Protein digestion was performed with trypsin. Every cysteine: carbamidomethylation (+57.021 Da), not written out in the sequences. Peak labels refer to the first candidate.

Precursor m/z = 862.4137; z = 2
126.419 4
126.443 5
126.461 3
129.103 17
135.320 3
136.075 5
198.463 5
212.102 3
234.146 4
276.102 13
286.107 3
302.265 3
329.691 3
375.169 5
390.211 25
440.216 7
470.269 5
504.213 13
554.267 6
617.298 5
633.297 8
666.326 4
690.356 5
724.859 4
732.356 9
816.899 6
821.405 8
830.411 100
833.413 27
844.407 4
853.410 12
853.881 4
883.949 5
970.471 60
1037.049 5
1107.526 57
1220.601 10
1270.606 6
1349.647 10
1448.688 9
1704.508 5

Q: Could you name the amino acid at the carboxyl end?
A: Arginine (R).

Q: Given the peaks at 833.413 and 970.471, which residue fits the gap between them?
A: Spacing 137.058 -> histidine (H), residue mass 137.059.

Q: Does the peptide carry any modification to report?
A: Yes: oxidation on M1.

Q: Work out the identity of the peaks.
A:
* 390.211 = y3
* 633.297 = y5
* 732.356 = y6
* 833.413 = y7
* 970.471 = y8
* 1107.526 = y9
* 554.267 = y9++
* 1220.601 = y10
* 1349.647 = y11
* 724.859 = y12++
* 276.102 = b2
* 375.169 = b3
* 504.213 = b4
* 617.298 = b5
* 666.326 = y11-H2O++
* 212.102 = b2-CH4SO
* 440.216 = b4-CH4SO
* 690.356 = b6-CH4SO
* 830.411 = prec-CH4SO++
* 853.410 = prec-H2O++

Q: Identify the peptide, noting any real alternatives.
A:
1. M[+15.9949]QVEIHHTVQDTNR	confident

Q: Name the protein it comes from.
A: Protein kinase domain-containing protein (SMACR_06699, A0A8S8ZV23), residues 194 to 207.

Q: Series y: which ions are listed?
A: y3, y5, y6, y7, y8, y9, y10, y11 and y12.